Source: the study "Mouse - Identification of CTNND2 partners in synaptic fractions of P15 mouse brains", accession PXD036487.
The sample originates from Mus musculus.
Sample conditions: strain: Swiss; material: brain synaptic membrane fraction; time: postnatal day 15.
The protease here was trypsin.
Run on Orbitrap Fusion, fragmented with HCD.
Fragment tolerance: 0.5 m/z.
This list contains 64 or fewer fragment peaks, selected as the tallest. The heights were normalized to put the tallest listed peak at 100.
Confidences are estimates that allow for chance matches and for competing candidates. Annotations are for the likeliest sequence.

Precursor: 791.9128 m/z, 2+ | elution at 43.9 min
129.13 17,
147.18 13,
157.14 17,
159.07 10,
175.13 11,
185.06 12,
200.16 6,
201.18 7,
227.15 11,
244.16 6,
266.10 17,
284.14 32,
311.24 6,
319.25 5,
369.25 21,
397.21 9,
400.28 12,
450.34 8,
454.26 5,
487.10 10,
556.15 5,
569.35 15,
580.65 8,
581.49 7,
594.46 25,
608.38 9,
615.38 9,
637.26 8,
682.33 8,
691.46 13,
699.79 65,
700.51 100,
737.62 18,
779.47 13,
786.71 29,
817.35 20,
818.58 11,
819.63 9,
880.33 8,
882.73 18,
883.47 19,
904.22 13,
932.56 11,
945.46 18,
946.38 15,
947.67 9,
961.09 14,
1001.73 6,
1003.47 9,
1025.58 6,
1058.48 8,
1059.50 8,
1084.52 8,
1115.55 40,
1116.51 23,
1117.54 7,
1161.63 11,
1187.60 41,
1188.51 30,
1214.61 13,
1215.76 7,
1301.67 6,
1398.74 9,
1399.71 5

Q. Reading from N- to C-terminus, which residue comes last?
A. Arginine, R.

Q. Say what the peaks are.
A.
175.13: y1
400.28: y3
615.38: y5
817.35: y7
945.46: y8
1058.48: y9
1115.55: y10
1214.61: y11
1301.67: y12
1398.74: y13
699.79: y13++
185.06: b2
369.25: b4
450.34: b5-H2O
157.14: a2 or y1-H2O
1116.51: y10 isotope
1215.76: y11 isotope
1399.71: y13 isotope

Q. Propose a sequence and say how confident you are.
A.
1. ALPSVGLQSDQSPQR: 99%

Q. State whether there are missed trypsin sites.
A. Zero missed sites.

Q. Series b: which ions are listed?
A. b2 and b4.